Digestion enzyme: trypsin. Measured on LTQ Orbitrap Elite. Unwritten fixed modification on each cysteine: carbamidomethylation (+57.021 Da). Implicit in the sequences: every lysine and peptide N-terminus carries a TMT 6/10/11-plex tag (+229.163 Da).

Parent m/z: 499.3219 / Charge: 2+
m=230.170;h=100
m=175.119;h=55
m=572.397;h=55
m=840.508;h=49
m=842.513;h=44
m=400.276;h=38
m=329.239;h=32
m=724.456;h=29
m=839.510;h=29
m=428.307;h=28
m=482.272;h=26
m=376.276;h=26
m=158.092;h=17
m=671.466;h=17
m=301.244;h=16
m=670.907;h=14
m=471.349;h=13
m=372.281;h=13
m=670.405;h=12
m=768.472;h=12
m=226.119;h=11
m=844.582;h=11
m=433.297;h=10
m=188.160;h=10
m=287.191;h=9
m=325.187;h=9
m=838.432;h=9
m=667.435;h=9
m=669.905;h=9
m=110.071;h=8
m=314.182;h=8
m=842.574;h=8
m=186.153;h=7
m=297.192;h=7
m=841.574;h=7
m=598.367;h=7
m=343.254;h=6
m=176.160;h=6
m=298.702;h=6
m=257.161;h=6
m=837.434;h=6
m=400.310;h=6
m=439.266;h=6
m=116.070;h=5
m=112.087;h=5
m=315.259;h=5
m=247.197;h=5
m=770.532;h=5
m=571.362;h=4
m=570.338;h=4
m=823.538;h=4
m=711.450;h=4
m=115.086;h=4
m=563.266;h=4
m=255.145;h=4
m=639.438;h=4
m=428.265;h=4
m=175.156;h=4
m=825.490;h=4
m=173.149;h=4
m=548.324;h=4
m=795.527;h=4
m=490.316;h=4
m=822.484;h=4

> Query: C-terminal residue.
The residue is arginine (R).

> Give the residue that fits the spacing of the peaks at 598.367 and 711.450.
The step is 113.083; leucine or isoleucine (L/I) has residue mass 113.084 and matches it.

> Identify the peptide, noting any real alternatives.
- GLVPAGVR, 98%

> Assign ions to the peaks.
  230.170 whole tag
  175.119 y1
  400.276 b2
  724.456 b6
  482.272 y5-NH3
  158.092 y1-NH3
  471.349 a3
  372.281 a2
  226.119 internal-PAG
  287.191 b1
  325.187 internal-VPAG
  667.435 b5
  314.182 y3-NH3
  598.367 y6
  257.161 y2-NH3
  112.087 immonium R-NH3
  711.450 y7
  639.438 a5
  490.316 prec-H2O^2+

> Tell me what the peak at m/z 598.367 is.
m/z 598.367 represents y6, namely the last 6 residues (VPAGVR), charge 1+.

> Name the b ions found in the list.
b1, b2, b5 and b6.

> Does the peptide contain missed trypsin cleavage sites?
None present.